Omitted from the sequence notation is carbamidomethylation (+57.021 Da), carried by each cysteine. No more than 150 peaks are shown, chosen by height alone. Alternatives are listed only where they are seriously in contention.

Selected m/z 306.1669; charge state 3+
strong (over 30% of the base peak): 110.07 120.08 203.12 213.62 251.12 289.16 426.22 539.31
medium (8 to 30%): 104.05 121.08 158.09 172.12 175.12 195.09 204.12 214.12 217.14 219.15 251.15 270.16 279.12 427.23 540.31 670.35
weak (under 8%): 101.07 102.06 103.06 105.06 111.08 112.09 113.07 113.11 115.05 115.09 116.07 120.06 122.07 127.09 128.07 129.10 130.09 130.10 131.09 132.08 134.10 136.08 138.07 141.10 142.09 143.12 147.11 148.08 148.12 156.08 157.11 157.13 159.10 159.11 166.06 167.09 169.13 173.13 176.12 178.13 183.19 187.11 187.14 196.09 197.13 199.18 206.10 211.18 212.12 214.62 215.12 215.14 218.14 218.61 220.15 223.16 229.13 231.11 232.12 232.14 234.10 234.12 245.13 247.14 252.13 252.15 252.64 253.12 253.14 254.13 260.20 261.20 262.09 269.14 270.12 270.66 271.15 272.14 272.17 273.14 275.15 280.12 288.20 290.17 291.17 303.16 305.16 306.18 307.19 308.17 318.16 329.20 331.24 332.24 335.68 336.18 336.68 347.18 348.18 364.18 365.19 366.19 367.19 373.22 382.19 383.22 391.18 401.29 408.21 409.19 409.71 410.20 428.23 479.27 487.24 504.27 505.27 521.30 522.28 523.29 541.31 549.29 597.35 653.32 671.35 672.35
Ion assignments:
175.12,y1
232.14,y2
289.16,y3
426.22,y4
213.62,y4++
539.31,y5
270.16,y5++
670.35,y6
335.68,y6++
247.14,b2
157.11,y1-H2O
158.09,y1-NH3
215.12,y2-NH3
271.15,y3-H2O
272.14,y3-NH3
408.21,y4-H2O
409.19,y4-NH3
522.28,y5-NH3
653.32,y6-NH3
219.15,a2
115.05,int(GG)
167.09,int(HG-CO)
195.09,int(HG)
217.14,int(ML-CO)
223.16,int(LH-CO)
245.13,int(ML)
251.12,int(FM-CO)
251.15,int(LH)
279.12,int(FM)
308.17,int(LHG)
104.05,immonium M
110.07,immonium H
112.09,immonium R-NH3
120.08,immonium F
105.06,immonium M iso1
111.08,immonium H iso1
121.08,immonium F iso1
159.10,y1-NH3 iso1
176.12,y1 iso1
196.09,int(HG) iso1
214.12,y4++ iso1
214.62,y4++ iso2
218.14,int(ML-CO) iso1
220.15,a2 iso1
252.13,int(FM-CO) iso1
252.15,int(LH) iso1
270.66,y5++ iso1
273.14,y3-NH3 iso1
280.12,int(FM) iso1
290.17,y3 iso1
291.17,y3 iso2
336.18,y6++ iso1
336.68,y6++ iso2
410.20,y4-NH3 iso1
427.23,y4 iso1
428.23,y4 iso2
523.29,y5-NH3 iso1
540.31,y5 iso1
541.31,y5 iso2
671.35,y6 iso1
672.35,y6 iso2
Call: VFMLHGGR
Confidence: 99%
Modifications: none
Elemental formula: C41H65N13O9S
Calculated monoisotopic mass: 915.4749 Da
Error: +4.3 ppm
Order not shown by the fragments: V1-F2

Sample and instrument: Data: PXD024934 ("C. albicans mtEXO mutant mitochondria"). Species sampled: Candida albicans. Conditions of this sample: material: isolated mitochondria; extract: FASP trypsin digest. Digestion was done with trypsin. Precursors were fragmented using HCD; instrument: LTQ Orbitrap Elite.